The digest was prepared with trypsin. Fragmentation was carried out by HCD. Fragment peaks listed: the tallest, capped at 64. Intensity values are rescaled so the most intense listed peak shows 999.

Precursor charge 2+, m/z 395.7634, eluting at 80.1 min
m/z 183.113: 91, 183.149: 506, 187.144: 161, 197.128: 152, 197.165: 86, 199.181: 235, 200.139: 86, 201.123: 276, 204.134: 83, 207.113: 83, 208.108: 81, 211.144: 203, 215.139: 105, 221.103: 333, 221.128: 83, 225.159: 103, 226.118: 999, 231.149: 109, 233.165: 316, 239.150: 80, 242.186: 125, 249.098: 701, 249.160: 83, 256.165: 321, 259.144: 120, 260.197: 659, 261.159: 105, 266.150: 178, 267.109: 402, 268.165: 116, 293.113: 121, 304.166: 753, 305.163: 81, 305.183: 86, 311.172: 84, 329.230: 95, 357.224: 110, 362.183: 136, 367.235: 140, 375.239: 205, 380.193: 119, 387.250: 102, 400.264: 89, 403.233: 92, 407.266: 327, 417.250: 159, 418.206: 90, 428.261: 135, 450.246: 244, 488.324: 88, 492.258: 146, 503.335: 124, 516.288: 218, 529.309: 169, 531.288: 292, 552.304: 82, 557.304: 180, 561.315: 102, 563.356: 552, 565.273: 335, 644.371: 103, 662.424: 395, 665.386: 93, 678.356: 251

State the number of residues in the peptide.
Length: 7 residues.

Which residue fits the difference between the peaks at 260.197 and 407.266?
The residue matching the gap of 147.069 is phenylalanine (F), residue mass 147.068.

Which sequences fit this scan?
KVGVFLK (high)

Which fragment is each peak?
y2 = 260.197 | y3 = 407.266 | y5 = 563.356 | y6 = 662.424 | y2-18 = 242.186 | y4-18 = 488.324 | b2-17 = 211.144 | b3-17 = 268.165 | b4-17 = 367.235 | precursor-17^2 = 387.250

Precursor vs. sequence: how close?
Calculated m/z: 395.7629; error: +1.2 ppm.

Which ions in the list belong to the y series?
y2, y3, y5 and y6.